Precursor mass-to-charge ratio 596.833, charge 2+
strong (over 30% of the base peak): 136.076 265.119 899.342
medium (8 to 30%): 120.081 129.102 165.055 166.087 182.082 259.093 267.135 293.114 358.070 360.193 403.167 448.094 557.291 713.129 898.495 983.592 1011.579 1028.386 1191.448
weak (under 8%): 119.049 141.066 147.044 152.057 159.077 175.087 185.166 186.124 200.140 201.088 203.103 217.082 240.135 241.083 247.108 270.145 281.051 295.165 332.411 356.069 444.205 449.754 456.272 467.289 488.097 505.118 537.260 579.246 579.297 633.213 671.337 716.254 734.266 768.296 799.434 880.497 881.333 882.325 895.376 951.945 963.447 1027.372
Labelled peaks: y1+ 182.082 | y2+ 295.165 | b4+ 444.205 | b6+ 671.337 | b7+ 799.434 | b8+ 898.495 | b8++ 449.754 | b9+ 1011.579 | b8-H2O+ 880.497 | a2+ 159.077 | a9+ 983.592 | imm Y 136.076
Leading candidate: GEEKNLKVLY - 90%
Chemical formula: C54H89N13O17
Theoretical neutral mass: 1191.6499 Da
Backbone bonds with an ion: 5 of 9
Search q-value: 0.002
Protein match: DnaJ homolog subfamily C member 11 (DNAJC11, Q9NVH1)
Position in protein: 520-529
Taxon: Homo sapiens
Observed mass: 1191.651 Da
Order taken from the database: G1-K4, N5-L6

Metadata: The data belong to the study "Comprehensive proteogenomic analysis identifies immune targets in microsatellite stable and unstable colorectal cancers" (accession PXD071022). organism=Homo sapiens. Experimental condition: material: primary tumor tissue (colon); clinical group: colorectal signet ring cell carcinoma; extract: HLA class I peptides (W6/32 immunoprecipitation). Digestion enzyme: none used. Source instrument: Orbitrap Ascend.